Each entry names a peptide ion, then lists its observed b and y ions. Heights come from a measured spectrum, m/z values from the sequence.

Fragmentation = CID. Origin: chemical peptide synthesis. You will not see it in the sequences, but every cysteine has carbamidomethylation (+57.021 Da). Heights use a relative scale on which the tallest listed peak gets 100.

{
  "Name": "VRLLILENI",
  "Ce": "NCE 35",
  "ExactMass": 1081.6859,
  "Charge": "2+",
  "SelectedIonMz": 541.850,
  "masses": [595.429, 476.303, 488.271, 837.556, 708.513, 246.145, 482.345, 375.187, 951.599, 601.356, 419.281, 827.524, 298.218, 256.177, 369.261, 492.316, 354.760, 714.440, 241.676, 983.625],
  "heights": [100, 81, 80, 65, 64, 32, 27, 25, 23, 17, 17, 9, 7, 7, 4, 3, 3, 2, 1, 1],
  "label": ["b5", "b8^2+", "y4", "b7", "b6", "y2", "b4", "y3", "b8", "y5", "b7^2+", "y7", "b5^2+", "b2", "b3", "y8^2+", "b6^2+", "y6", "b4^2+", "y8"]
}

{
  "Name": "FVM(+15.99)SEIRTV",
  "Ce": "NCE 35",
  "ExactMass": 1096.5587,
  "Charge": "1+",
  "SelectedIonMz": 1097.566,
  "masses": [488.319, 879.439, 980.487, 704.394, 723.338, 617.362, 610.254, 394.180, 851.429, 375.235, 950.498],
  "heights": [100, 32, 20, 14, 11, 6, 5, 5, 4, 3, 2],
  "label": ["y4", "b7", "b8", "y6", "b6", "y5", "b5", "b3", "y7", "y3", "y8"]
}

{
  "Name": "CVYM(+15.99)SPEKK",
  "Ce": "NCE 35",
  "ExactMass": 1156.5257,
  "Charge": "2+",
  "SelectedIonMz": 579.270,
  "masses": [570.205, 898.434, 501.303, 588.335, 883.332, 735.371, 506.217, 275.208, 260.106, 423.170, 499.255, 449.721, 1011.427, 657.237, 404.250, 251.155, 997.502, 368.189],
  "heights": [100, 14, 7, 5, 5, 3, 3, 3, 3, 3, 3, 2, 2, 2, 1, 1, 1, 1],
  "label": ["b4", "y7", "y4", "y5", "b7", "y6", "b8^2+", "y2", "b2", "b3", "y8^2+", "y7^2+", "b8", "b5", "y3", "y4^2+", "y8", "y6^2+"]
}